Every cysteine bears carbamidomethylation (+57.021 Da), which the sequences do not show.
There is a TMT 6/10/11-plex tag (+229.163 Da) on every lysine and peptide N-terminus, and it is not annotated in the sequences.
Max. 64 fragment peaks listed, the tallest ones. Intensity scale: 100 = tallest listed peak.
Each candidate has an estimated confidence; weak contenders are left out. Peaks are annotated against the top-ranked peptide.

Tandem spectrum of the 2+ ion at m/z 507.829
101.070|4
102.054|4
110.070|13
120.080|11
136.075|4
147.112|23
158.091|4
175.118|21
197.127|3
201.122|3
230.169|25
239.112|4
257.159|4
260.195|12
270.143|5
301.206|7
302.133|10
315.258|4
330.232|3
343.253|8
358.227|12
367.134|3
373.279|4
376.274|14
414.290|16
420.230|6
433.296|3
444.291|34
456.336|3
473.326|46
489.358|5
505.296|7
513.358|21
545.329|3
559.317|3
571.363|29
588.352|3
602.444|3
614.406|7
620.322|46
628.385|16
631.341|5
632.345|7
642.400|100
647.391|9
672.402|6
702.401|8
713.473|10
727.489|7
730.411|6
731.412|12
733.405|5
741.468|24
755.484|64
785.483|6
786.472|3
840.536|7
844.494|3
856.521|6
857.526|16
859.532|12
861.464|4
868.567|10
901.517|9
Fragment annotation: y1 (175.118); y4 (444.291); y5 (559.317); y6 (672.402); b1 (343.253); b2 (456.336); b3 (571.363); b4 (628.385); b5 (741.468); b6 (840.536); y1-NH3 (158.091); y2-NH3 (257.159); a1 (315.258); a5 (713.473); intact tag (230.169)
Hits: {"LLDGLVR": 0.99}
Formula: C43[13C]4H84N11[15N]O12
Calculated mass: 1013.6436 Da
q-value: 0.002
From protein: Microtubule associated protein 1S (MAP1S, A0ABI8ASN9)
Measured neutral mass: 1013.643 Da
Residues whose order the peaks leave open: none

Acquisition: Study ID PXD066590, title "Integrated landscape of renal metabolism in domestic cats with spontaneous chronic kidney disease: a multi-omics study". Sample from Felis catus. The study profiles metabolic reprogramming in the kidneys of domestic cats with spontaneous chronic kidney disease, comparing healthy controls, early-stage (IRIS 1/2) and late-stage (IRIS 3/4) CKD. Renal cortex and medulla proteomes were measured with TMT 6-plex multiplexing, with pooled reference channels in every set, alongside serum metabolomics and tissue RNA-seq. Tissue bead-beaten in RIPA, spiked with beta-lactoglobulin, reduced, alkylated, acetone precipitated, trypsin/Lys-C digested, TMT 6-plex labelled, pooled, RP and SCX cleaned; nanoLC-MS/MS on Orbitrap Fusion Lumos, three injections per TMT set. Enzyme: trypsin. The spectra were recorded on Orbitrap Fusion Lumos.